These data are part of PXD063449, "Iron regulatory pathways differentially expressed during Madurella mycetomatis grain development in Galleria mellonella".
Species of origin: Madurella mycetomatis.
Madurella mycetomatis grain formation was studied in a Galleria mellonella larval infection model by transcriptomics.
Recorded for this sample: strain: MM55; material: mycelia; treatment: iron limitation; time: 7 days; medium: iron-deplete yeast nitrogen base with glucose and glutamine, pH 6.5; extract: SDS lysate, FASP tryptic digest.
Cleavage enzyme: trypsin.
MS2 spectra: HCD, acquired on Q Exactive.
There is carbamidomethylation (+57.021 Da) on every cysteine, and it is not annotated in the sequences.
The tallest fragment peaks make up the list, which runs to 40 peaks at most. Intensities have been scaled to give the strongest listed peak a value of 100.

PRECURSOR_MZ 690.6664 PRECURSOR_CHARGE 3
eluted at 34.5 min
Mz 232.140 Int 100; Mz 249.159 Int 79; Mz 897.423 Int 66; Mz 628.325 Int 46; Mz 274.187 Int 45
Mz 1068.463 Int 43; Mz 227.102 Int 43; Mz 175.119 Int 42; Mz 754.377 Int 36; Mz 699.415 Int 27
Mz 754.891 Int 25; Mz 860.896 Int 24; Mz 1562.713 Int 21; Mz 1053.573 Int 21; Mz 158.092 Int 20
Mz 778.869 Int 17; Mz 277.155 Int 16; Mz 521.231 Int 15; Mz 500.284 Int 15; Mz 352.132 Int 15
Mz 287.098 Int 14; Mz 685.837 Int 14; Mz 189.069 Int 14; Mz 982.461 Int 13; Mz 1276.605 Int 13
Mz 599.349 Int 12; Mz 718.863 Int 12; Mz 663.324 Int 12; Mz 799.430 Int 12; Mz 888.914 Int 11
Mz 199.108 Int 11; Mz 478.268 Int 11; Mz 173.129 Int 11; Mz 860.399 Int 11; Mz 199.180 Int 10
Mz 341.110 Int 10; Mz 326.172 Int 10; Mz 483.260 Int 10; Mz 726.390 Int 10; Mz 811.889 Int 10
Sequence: YLGNDALVRPGTYESSDGR [0.90]
Mods: none
Precursor error: -1.9 ppm
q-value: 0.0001
Protein's organism: Madurella mycetomatis
Neutral mass: 2068.977 Da
Residues whose order the peaks leave open: Y1-L2, G3-N4, L7-R9, P10-E14, S15-D17
Assignments:
175.12 y1+
232.14 y2+
521.23 y5+
1068.46 y10+
718.86 y13++
754.38 y14++
811.89 y15++
897.42 y17++
277.16 b2+
158.09 y1-NH3+
860.40 y16-NH3++
888.91 y17-NH3++
249.16 a2+
287.10 int GND